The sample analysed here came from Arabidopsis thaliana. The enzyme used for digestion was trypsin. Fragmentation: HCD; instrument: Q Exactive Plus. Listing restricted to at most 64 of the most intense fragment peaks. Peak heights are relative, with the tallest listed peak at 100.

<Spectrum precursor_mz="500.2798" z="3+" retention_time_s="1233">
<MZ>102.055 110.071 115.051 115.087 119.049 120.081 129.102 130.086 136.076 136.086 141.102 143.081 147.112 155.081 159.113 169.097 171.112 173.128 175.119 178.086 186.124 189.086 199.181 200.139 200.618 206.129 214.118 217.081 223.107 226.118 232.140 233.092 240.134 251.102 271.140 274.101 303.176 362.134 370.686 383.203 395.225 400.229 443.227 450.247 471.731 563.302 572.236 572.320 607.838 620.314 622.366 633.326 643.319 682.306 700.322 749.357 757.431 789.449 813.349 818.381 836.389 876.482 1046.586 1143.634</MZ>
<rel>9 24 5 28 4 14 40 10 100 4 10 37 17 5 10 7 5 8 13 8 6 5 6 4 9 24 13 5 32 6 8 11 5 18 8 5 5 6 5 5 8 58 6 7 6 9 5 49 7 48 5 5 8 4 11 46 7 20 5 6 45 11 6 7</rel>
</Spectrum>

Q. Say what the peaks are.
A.
ion	m/z
y1 +K	147.112
y6	789.449
y6^2+	395.225
y7 +S	876.482
y9 +GL	1046.586
y10 +P	1143.634
y10^2+	572.320
y11^2+ +A	607.838
b2 +AA	143.081
b3 +A	214.118
y1-H2O	129.102
y1-NH3	130.086
a2	115.087
a3	186.124
int(APG)	226.118
int(AAP)	240.134

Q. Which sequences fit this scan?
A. AAAAAPGLSPK[+114.0429]TTTK, confident